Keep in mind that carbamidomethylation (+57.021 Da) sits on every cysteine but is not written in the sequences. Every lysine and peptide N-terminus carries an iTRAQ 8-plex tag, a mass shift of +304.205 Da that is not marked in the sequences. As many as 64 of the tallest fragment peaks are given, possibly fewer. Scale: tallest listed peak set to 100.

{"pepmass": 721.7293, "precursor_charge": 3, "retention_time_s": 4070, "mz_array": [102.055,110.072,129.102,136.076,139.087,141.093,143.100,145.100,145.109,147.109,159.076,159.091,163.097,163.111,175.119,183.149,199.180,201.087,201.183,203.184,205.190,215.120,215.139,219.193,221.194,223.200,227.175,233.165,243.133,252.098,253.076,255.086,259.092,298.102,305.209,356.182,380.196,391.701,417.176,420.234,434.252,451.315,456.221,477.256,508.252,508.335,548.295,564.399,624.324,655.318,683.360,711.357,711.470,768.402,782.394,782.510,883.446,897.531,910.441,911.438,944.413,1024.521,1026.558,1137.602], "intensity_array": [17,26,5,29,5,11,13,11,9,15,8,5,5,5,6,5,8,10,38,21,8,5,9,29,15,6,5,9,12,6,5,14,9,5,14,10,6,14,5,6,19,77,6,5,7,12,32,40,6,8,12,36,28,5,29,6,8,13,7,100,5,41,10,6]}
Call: ENYAELLEDAFLK 99%
Matched intensity: 57% | Backbone bonds with an ion: 12 of 12 | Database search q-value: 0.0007 | Source protein: Collagen alpha-1(VI) chain (COL6A1, P12109) | Location: 791-803 | Taxon: Homo sapiens | Neutral mass: 2162.166 Da
Annotation:
m/z 102.055: imm E
m/z 136.076: imm Y
m/z 199.180: int. LL-CO
m/z 201.087: int. AE
m/z 215.139: int. EL-CO
m/z 227.175: int. LL
m/z 243.133: int. EL
m/z 305.209: tag ion
m/z 434.252: b1
m/z 451.315: y1
m/z 548.295: b2
m/z 564.399: y2
m/z 683.360: a3
m/z 711.357: b3
m/z 711.470: y3
m/z 782.394: b4
m/z 782.510: y4
m/z 883.446: a5
m/z 897.531: y5
m/z 911.438: b5
m/z 1024.521: b6
m/z 1137.602: b7

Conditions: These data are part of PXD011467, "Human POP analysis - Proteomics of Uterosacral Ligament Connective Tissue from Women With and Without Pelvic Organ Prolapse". This one is from Homo sapiens. Enzyme: trypsin. Run on Q Exactive.